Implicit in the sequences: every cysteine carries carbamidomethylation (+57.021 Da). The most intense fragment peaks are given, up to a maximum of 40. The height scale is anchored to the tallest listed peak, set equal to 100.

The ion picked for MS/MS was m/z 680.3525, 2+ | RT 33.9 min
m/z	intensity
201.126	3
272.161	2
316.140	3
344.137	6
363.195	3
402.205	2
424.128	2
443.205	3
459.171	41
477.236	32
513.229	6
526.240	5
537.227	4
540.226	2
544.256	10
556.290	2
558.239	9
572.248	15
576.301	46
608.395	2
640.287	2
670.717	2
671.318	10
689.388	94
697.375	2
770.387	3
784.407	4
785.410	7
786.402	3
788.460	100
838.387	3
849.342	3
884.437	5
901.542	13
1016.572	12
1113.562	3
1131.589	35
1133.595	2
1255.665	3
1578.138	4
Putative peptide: DIDDIVLVGGSTR - almost certain, 99%
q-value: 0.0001; Protein: Endoplasmic reticulum chaperone BiP (PDIGIT_LOCUS5104, A0A9W4U9G3); Organism: Periconia digitata; Measured neutral mass: 1358.690 Da; Termini: one end was not made by the enzyme; Order not shown by the fragments: D1-I2, S11-R13
Matched peaks: y3 +STR 363.20, y5 +GG 477.24, y6 +V 576.30, y7 +L 689.39, y8 +V 788.46, y9 +I 901.54, y10 +D 1016.57, y11 +D 1131.59, b3 +DID 344.14, b4 +D 459.17, b5 +I 572.25, b6 +V 671.32, b7 +L 784.41, y4-H2O 402.21, y11-H2O 1113.56, a2 201.13, a5 544.26

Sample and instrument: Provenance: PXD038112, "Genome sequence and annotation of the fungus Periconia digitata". Sample from Periconia digitata. For digestion, trypsin was used. Instrument for these spectra: timsTOF Pro.